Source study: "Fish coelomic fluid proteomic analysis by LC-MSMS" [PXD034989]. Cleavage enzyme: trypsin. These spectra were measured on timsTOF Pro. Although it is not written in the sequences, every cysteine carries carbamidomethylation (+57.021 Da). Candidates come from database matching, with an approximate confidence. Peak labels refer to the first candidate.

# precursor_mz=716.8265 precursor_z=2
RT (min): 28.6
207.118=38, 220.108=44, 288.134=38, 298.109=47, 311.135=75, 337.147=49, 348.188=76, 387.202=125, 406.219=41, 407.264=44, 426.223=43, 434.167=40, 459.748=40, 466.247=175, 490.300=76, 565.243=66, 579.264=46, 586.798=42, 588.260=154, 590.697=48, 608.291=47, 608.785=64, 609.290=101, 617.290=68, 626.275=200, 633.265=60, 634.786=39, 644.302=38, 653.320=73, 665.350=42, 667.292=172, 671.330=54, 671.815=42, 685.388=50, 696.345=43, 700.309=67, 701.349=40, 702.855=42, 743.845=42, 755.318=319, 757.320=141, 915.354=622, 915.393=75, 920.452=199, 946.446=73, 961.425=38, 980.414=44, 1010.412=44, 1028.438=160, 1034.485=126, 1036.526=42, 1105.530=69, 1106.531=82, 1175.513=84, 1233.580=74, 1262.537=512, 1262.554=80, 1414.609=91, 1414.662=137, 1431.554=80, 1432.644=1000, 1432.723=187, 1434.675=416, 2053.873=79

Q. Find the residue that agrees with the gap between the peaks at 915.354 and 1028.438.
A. gap=113.084; residue=leucine or isoleucine (L/I); residue mass=113.084

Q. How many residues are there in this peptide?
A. It contains 12 residues.

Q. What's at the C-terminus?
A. Residue: arginine (R).

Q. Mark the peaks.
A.
- b4-H2O, 387.20
- y4, 466.25
- y9-H2O++, 579.26
- y9++, 588.26
- y5, 626.28
- y11++, 667.29
- y6, 755.32
- y7, 915.35
- y8-H2O, 1010.41
- y8, 1028.44
- y9, 1175.51
- y10, 1262.54
- precursor, 1432.64

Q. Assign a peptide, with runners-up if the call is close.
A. VASFLCECPHGR
Estimated confidence: 99%

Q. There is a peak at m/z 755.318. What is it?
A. Identity of m/z 755.318: y6 - the last 6 residues (ECPHGR), charge 1+.